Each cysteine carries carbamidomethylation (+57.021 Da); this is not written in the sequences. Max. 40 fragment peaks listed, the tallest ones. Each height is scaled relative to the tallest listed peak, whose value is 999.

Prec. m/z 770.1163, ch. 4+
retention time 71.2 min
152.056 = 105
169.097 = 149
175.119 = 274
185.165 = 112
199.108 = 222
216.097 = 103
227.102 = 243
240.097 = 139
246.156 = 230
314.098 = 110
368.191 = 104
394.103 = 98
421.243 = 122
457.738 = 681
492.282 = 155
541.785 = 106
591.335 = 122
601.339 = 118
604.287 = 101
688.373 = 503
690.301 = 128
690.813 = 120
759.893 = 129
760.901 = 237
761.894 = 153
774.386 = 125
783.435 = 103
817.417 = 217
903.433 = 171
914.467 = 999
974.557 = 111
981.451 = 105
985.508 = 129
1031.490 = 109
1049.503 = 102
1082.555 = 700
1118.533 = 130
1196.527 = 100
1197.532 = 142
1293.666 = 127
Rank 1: EQGVAHVAEQSQDLEDSATPAPESGGNVVR (prob. 90%)
Formula: C126H201N39O51; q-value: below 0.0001; Taxon: Ruegeria pomeroyi; Observed mass: 3076.436 Da; Residues the ladder does not order: E1-Q10, S11-D13, L14-T19, G25-V29
Ion assignments: internal-PA 169.097 | y1 175.119 | internal-TP 199.108 | internal-QS 216.097 | internal-PE 227.102 | b2-H2O 240.097 | y9^2+ 457.738 | y11^2+ 541.785 | y6 601.339 | b6-H2O 604.287 | y7 688.373 | b13^2+ 690.301 | b8-H2O 774.386 | y8 817.417 | b9-H2O 903.433 | y9 914.467 | y10 985.508 | b10-H2O 1031.490 | b10 1049.503 | y11 1082.555 | b11-H2O 1118.533

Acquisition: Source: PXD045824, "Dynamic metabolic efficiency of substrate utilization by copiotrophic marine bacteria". Species listed for the study: Alteromonas macleodii and Ruegeria pomeroyi DSS-3. Conditions of this sample: strain: DSS-3; material: cells; medium: glucose + acetate. Digestion of the proteins employed trypsin. Spectra from Orbitrap Fusion.